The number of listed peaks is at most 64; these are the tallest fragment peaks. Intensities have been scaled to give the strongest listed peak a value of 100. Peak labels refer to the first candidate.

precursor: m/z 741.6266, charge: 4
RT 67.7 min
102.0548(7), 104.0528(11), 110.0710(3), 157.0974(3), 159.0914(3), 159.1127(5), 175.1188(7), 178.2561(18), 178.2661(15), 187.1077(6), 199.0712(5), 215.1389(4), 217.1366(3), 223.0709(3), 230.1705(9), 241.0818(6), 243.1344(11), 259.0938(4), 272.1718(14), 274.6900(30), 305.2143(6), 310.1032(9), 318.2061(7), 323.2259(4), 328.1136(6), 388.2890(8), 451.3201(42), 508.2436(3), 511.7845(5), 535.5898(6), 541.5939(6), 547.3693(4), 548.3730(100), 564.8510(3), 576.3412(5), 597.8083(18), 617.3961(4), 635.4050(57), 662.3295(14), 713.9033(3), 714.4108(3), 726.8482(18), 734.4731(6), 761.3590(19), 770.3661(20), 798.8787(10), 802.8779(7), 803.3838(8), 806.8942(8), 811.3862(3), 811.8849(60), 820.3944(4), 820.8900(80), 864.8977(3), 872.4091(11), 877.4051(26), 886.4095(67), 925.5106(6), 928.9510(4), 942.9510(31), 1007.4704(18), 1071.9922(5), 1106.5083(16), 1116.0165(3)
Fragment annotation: y1 = 451.3201, y2 = 548.3730, y2++ = 274.6900, y3 = 635.4050, y3++ = 318.2061, y4 = 734.4731, b2 = 576.3412, b6++ = 511.7845, b8++ = 597.8083, b9++ = 662.3295, b10++ = 726.8482, b11++ = 770.3661, b12++ = 820.8900, b13++ = 886.4095, b14++ = 942.9510, b15++ = 1007.4704, b16++ = 1071.9922, y3-H2O = 617.3961, b11-H2O++ = 761.3590, b12-H2O++ = 811.8849, b13-H2O++ = 877.4051, b17-H2O++ = 1106.5083, internal SV-CO = 159.1127, internal SV = 187.1077, internal LE-CO = 215.1389, internal EE-H2O = 241.0818, internal LE = 243.1344, internal EE = 259.0938, Imm-E = 102.0548, Imm-M = 104.0528, cleaved tag = 305.2143
Peptide matches:
1. [TMTpro]-DRFGLEGDEESTMLEESVSPK[TMTpro] - 99%
Mods: a TMTpro tag on the N-terminus and a TMTpro tag on K21; Calculated monoisotopic mass: 2962.4727 Da; Measured neutral mass: 2962.477 Da

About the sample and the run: Source organism: Mus musculus. The sample was digested using trypsin. Fragmentation: HCD; instrument: Orbitrap Fusion Lumos.